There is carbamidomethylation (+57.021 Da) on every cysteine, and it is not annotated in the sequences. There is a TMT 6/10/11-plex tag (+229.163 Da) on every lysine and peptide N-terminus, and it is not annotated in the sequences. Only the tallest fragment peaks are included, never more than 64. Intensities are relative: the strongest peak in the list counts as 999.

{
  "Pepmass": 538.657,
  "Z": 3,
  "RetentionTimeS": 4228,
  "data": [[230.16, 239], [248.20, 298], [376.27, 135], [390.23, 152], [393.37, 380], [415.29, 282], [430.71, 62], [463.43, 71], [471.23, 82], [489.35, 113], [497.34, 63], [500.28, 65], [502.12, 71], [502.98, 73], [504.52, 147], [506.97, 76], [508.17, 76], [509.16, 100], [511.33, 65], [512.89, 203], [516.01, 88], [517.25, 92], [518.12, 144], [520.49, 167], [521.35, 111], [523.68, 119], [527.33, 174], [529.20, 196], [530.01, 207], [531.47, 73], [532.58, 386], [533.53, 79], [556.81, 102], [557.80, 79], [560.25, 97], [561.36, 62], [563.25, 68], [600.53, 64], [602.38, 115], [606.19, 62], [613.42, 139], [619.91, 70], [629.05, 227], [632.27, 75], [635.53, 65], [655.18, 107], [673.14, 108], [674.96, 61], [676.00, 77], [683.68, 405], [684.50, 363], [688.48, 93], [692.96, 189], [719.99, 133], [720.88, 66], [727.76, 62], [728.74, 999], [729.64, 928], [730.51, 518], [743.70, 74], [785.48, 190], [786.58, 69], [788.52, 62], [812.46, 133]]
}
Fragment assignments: 376.27 is y1 +K, 504.52 is y2 +Q, 688.48 is y4 +PS, 785.48 is y5 +P, 393.37 is y5²⁺, 471.23 is y6²⁺ +R, 506.97 is y7²⁺ +A, 556.81 is y8²⁺ +V, 390.23 is b1 +C, 602.38 is b3 +LV, 415.29 is b5²⁺ +AR, 619.91 is b9²⁺, 532.58 is precursor-H2O³⁺, 786.58 is y5+i
Top hit: CLVARPPSQK [0.99]
Formula: C65[13C]8H126N18[15N]2O18S
Share of listed intensity explained: 22%
Cleavages seen: 8 of 9
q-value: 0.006
Protein: Amyloid beta precursor protein binding family B member 2 (APBB2, Q92870)
Protein's organism: Homo sapiens
Measured neutral mass: 1612.949 Da

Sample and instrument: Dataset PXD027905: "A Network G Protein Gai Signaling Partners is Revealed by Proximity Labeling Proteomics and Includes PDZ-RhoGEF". The sample is from Homo sapiens. Digestion was done with trypsin. The instrument was Orbitrap Fusion, and the fragmentation method was CID. Fragments were measured at unit resolution, so match them within 0.5 m/z.